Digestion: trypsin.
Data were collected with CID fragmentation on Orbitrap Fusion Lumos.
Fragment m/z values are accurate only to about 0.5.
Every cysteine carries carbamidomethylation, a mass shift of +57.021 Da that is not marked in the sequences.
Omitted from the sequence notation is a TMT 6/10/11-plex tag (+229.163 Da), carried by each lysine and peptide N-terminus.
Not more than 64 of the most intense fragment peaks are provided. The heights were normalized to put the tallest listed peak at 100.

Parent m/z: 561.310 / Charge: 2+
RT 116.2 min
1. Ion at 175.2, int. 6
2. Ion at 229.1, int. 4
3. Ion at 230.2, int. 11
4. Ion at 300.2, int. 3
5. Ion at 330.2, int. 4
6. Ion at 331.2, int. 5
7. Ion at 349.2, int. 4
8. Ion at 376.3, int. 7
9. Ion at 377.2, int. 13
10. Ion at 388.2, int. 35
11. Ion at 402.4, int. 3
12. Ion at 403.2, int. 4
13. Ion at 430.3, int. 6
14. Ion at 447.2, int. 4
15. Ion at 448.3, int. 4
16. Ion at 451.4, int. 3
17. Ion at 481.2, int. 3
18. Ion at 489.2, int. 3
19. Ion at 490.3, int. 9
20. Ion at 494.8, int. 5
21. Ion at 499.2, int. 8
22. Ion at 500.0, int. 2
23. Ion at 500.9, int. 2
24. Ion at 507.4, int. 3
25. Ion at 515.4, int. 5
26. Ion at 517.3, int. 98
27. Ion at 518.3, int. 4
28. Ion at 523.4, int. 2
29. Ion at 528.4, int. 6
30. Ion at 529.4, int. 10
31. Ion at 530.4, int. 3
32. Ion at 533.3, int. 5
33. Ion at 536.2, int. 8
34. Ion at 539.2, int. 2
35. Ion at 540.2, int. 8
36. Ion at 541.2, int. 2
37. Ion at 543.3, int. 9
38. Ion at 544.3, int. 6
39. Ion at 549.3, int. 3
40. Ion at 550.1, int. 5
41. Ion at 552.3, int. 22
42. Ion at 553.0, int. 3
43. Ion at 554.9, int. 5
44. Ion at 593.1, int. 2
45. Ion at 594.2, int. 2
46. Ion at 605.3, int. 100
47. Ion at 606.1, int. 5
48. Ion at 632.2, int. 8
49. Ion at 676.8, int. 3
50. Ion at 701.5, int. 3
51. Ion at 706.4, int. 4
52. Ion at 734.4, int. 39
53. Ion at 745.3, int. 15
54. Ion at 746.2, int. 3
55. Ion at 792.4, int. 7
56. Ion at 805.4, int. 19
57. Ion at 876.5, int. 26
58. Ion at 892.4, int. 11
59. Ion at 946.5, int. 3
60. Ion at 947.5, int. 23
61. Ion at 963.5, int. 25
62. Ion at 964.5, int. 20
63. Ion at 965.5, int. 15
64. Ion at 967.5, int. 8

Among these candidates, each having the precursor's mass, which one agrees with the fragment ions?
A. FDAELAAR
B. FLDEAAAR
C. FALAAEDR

Answer: B
b and y ion matches: 7 for A, 12 for B and 7 for C.

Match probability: 0.99
Fragment annotation:
b3 605.3
y5 517.3
b4 734.4
y4 388.2
b6 876.5
b7 947.5
precursor-H2O++ 552.3
b5 805.4
y7 745.3
b1 377.2
b2 490.3
y5-H2O 499.2
y6 632.2
y1 175.2
y5 iso1 518.3
y2-NH3 229.1
a4 706.4
a1 349.2
y3-NH3 300.2
y7 iso1 746.2